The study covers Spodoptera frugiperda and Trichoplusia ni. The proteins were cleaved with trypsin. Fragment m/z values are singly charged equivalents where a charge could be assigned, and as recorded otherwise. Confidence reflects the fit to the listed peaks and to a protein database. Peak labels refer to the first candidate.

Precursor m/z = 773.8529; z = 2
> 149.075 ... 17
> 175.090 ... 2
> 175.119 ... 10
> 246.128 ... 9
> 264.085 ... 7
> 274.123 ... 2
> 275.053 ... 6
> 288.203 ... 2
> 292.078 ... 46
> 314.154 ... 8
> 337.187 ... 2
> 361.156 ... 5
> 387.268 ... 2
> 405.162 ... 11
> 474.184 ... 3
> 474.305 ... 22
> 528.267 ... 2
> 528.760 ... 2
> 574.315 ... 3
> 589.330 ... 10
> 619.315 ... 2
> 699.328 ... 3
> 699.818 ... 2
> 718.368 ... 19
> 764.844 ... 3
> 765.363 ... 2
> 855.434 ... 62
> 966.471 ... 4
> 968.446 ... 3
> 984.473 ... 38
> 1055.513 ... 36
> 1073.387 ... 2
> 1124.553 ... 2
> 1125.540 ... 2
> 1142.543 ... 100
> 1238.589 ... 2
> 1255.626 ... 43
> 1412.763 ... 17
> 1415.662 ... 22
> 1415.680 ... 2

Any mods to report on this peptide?
Yes, the peptide is modified: carbamidomethylation on C2.

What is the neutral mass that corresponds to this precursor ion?
By the relation M = (m/z − 1.00728) × 2, M is 1545.691 Da.

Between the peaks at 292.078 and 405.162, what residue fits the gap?
Difference 113.084, in line with leucine or isoleucine (L/I) (residue mass 113.084).

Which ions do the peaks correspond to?
y1 175.119 | y2 288.203 | y3 387.268 | y4 474.305 | y5 589.330 | y6 718.368 | y7 855.434 | y8 984.473 | y9 1055.513 | y10 1142.543 | y11 1255.626 | y12 1415.662 | b2 292.078 | b3 405.162 | y8-H2O 966.471 | y11-NH3 1238.589 | y11-H2O 2+ 619.315 | y12-H2O 2+ 699.328 | y12-NH3 2+ 699.818 | b4-H2O 474.184 | a2 264.085 | p-H2O 2+ 764.844 | C[+57.0215]L-CO internal 246.128 | C[+57.0215]L internal 274.123 | C[+57.0215]LS internal 361.156

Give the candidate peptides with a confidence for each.
MC[+57.0215]LSAEHEDSVLR
Estimated probability: 99%

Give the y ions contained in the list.
y1, y2, y3, y4, y5, y6, y7, y8, y9, y10, y11 and y12.